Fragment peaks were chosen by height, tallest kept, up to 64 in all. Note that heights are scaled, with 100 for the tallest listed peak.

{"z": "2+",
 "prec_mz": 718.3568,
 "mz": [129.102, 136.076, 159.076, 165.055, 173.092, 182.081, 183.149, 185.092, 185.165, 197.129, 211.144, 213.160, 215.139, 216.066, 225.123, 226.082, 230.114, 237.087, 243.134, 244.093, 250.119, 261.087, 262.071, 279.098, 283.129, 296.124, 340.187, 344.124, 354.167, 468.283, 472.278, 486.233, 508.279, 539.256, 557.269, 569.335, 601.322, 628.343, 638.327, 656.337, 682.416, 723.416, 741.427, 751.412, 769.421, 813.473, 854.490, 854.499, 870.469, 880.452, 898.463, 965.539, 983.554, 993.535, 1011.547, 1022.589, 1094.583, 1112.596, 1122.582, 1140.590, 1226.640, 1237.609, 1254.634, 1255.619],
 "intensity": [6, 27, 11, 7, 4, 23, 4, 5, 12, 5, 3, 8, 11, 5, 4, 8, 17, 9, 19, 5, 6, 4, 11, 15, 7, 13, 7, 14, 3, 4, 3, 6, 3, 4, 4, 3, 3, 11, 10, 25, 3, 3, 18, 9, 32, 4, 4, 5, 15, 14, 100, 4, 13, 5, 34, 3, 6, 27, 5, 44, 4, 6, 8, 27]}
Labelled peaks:
y1	182.081
y2	296.124
b4	486.233
b5	557.269
b6	656.337
b7	769.421
b8	898.463
b9	1011.547
b10	1140.590
b11	1254.634
y2-NH3	279.098
b5-H2O	539.256
b6-H2O	638.327
b7-H2O	751.412
b8-H2O	880.452
b9-H2O	993.535
b10-H2O	1122.582
b11-NH3	1237.609
a2	173.092
a6	628.343
a7	741.427
a8	870.469
a9	983.554
a10	1112.596
a11	1226.640
int VI-CO	185.165
int VI	213.160
int IE-CO	215.139
int IE-H2O	225.123
int EN-H2O	226.082
int IE	243.134
int EN	244.093
imm Y	136.076
First choice: EAERAVIELENY
Confidence: very high
Mods: none
Precursor mass error: -0.0 ppm
Intensity explained: 73%
Backbone bonds with an ion: 8 of 11
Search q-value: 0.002
Protein match: Succinate dehydrogenase [ubiquinone] flavoprotein subunit, mitochondrial (sdha-1, Q09508)
Position in protein: 126-137
Termini: one end was not made by the enzyme
Stretches of unproven order: E1-R4

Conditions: The biological source of the sample is Caenorhabditis elegans. Meiotic nuclei isolated from young adults; anti-HA immunoprecipitation of SYP-4::HA, SDS-PAGE, in-gel trypsin or chymotrypsin digestion; nanoLC C18 (HSS T3) coupled to Orbitrap Fusion Lumos, positive mode, data-dependent MS/MS; Mascot search with phospho (STY). Conditions of this sample: strain: syp-4::ha(ie29); gfp::cosa-1(meIs8); genotype: HA-tagged SYP-4, GFP-tagged COSA-1; material: meiotic nuclei from germline; time: young adult (48 hours after L1); medium: peptone-enriched nematode growth medium with E. coli OP50; treatment: bait: anti-HA antibody (SYP-4::HA); extract: anti-HA immunoprecipitation, in-gel digestion. The enzyme used for digestion was chymotrypsin.